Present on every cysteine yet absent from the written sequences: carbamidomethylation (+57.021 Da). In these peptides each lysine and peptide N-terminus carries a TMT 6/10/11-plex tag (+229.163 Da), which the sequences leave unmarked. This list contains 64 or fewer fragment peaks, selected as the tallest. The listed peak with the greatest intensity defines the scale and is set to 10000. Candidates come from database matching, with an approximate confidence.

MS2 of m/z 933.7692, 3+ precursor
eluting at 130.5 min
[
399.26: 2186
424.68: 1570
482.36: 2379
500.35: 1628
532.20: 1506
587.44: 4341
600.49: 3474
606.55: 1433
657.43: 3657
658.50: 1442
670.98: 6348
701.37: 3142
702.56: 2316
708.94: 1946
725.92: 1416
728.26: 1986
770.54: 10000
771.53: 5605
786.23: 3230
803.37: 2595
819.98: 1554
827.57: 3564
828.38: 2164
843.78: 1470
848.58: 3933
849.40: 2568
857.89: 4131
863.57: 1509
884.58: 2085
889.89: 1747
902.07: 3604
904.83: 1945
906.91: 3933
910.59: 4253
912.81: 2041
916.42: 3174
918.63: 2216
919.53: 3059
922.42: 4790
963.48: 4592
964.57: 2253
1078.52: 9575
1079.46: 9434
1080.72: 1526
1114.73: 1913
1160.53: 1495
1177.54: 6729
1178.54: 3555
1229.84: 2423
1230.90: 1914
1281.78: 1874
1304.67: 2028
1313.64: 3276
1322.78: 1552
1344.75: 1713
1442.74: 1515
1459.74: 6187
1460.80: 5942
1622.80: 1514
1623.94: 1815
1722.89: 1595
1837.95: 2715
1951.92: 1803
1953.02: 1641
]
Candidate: IGSLGLGTGEDDDYVDDFNSTSHR
Assignment confidence: 0.99
Mods: only the fixed ones | Chemical formula: C115[13C]4H180N31[15N]O46 | Calculated monoisotopic mass: 2798.2834 Da | Precursor mass error: +0.8 ppm | Share of listed intensity explained: 61% | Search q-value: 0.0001 | Measured neutral mass: 2798.286 Da | Residues the ladder does not order: G2-L4, T8-E10, S22-R24
What each peak is:
[
399.26: 2186 [y3]
424.68: 1570 [y7++]
482.36: 2379 [y8++ or y4-H2O]
500.35: 1628 [y4]
532.20: 1506 [unassigned]
587.44: 4341 [y5]
600.49: 3474 [b4]
606.55: 1433 [unassigned]
657.43: 3657 [b5]
658.50: 1442 [b5 isotope]
670.98: 6348 [y11++]
701.37: 3142 [y6]
702.56: 2316 [unassigned]
708.94: 1946 [unassigned]
725.92: 1416 [unassigned]
728.26: 1986 [unassigned]
770.54: 10000 [b6]
771.53: 5605 [b6 isotope]
786.23: 3230 [y13++]
803.37: 2595 [unassigned]
819.98: 1554 [y23+++]
827.57: 3564 [b7]
828.38: 2164 [b7 isotope]
843.78: 1470 [y14++]
848.58: 3933 [y7]
849.40: 2568 [y7 isotope]
857.89: 4131 [unassigned]
863.57: 1509 [unassigned]
884.58: 2085 [unassigned]
889.89: 1747 [unassigned]
902.07: 3604 [unassigned]
904.83: 1945 [unassigned]
906.91: 3933 [unassigned]
910.59: 4253 [unassigned]
912.81: 2041 [unassigned]
916.42: 3174 [unassigned]
918.63: 2216 [unassigned]
919.53: 3059 [unassigned]
922.42: 4790 [unassigned]
963.48: 4592 [y8]
964.57: 2253 [y8 isotope]
1078.52: 9575 [y9]
1079.46: 9434 [unassigned]
1080.72: 1526 [unassigned]
1114.73: 1913 [b10]
1160.53: 1495 [y10-NH3]
1177.54: 6729 [y10]
1178.54: 3555 [y10 isotope]
1229.84: 2423 [b11]
1230.90: 1914 [b11 isotope]
1281.78: 1874 [unassigned]
1304.67: 2028 [unassigned]
1313.64: 3276 [unassigned]
1322.78: 1552 [unassigned]
1344.75: 1713 [b12]
1442.74: 1515 [unassigned]
1459.74: 6187 [b13]
1460.80: 5942 [b13 isotope]
1622.80: 1514 [b14]
1623.94: 1815 [b14 isotope]
1722.89: 1595 [unassigned]
1837.95: 2715 [unassigned]
1951.92: 1803 [b17]
1953.02: 1641 [b17 isotope]
]

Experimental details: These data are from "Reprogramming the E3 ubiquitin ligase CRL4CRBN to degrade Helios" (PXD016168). The analysed material came from Homo sapiens. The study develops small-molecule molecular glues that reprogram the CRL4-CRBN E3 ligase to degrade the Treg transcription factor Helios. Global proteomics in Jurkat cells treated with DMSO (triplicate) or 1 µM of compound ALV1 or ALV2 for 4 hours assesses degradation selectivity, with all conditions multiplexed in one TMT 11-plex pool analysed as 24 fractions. Conditions of this sample: run type: fraction series; strain: Jurkat; material: cells; health: T-cell acute lymphoblastic leukemia cell line; time: 4 hours; tmt channels: vehicle (DMSO) x3, ALV1 1 µM, ALV2 1 µM; fraction: 17. Protease used: trypsin. Acquisition: CID on Orbitrap Fusion Lumos. Fragment tolerance: 0.5 m/z.